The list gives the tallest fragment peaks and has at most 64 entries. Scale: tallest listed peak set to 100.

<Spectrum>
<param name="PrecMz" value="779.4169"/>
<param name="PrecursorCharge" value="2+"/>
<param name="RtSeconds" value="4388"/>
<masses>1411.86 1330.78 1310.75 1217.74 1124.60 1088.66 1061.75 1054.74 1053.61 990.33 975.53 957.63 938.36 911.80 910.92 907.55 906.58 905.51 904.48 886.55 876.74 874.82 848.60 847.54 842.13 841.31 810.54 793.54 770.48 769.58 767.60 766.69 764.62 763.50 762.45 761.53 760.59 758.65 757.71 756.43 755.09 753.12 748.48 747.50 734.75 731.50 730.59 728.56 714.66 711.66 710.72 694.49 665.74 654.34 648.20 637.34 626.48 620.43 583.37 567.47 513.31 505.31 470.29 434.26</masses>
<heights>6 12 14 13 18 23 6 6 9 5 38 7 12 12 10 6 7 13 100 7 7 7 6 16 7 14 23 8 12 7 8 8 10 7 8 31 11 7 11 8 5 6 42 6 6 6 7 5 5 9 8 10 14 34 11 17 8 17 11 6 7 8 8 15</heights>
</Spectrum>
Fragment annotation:
* 434.26 = y3
* 470.29 = b4
* 505.31 = y4
* 583.37 = b5
* 620.43 = y5
* 626.48 = a6
* 637.34 = b6-NH3
* 654.34 = b6
* 694.49 = b7-NH3
* 748.48 = y6
* 770.48 = precursor-H2O 2+
* 793.54 = b8-NH3
* 810.54 = b8
* 847.54 = y7
* 848.60 = y7 13C
* 886.55 = y8-H2O
* 904.48 = y8
* 905.51 = y8 13C
* 957.63 = y9-H2O
* 975.53 = y9
* 1053.61 = b10
* 1054.74 = b10 13C
* 1088.66 = y10
* 1124.60 = b11
* 1217.74 = y11
* 1310.75 = b12
* 1330.78 = y12
* 1411.86 = b13
ID: NILELAGVQDAWTK, firm
Elemental formula: C70H112N18O22 | Theoretical neutral mass: 1556.8199 Da | Explained intensity: 62% | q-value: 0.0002 | Measured neutral mass: 1556.819 Da | Residues whose order the peaks leave open: N1-I2

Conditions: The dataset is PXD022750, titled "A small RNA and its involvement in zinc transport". This one is from Haloferax volcanii. Recorded for this sample: strain: H66; genotype: wild type; material: cells; extract: cytosolic fraction; medium: Hv-Ca medium with uracil; time: exponential phase (OD650 0.6-0.74). Enzyme: trypsin. Which instrument and fragmentation? LTQ Orbitrap Velos and CID. Low-resolution MS/MS; allow 0.5 m/z on fragment masses.